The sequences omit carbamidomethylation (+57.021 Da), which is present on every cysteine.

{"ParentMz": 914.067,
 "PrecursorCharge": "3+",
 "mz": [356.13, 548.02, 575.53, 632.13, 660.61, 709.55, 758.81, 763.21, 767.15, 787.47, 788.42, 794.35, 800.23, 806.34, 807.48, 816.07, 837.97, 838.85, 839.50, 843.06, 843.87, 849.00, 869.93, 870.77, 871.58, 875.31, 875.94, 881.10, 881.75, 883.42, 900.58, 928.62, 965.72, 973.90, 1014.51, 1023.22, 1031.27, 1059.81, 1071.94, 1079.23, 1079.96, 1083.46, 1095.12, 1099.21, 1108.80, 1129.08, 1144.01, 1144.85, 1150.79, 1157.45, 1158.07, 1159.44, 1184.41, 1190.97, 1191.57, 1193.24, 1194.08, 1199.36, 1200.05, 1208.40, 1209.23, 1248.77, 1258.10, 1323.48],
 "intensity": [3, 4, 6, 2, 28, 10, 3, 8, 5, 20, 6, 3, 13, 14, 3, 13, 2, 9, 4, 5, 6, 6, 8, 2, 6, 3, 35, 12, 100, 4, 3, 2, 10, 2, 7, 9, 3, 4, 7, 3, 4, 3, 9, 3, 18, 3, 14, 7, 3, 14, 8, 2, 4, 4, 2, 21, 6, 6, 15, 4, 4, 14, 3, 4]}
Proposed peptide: ILEAGNDS(ph)TENVGS(ph)VGHIPDLESAR (prob. 0.75); or ILEAGNDST(ph)ENVGS(ph)VGHIPDLESAR (prob. 0.20)
Observed mass: 2739.179 Da
Interpreted peaks for the first candidate:
b3 356.13
y13-H3PO4(2+) 660.61
y13(2+) 709.55
y14(2+) 758.81
y7 787.47
y7 isotope 788.42
y15(2+) 816.07
y23(3+) 838.85
prec-H3PO4(3+) 881.75
y8 900.58
b18-H3PO4(2+) 928.62
y18-H3PO4(2+) 965.72
y18(2+) 1014.51
y19-H3PO4(2+) 1023.22
y19(2+) 1071.94
y20-H3PO4(2+) 1079.96
b20(2+) 1083.46
y21-H3PO4(2+) 1108.80
y20(2+) 1129.08
y22-H3PO4(2+) 1144.01
y21(2+) 1157.45
y22(2+) 1193.24
b23-H3PO4(2+) 1199.36
b12 1323.48

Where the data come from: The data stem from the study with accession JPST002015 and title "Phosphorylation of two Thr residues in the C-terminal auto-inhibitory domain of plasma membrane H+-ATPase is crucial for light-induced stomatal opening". The sample under study is from Arabidopsis thaliana. Proteins were subjected to digestion with trypsin. The spectra were recorded on LTQ Orbitrap. Fragment m/z values are accurate only to about 0.5.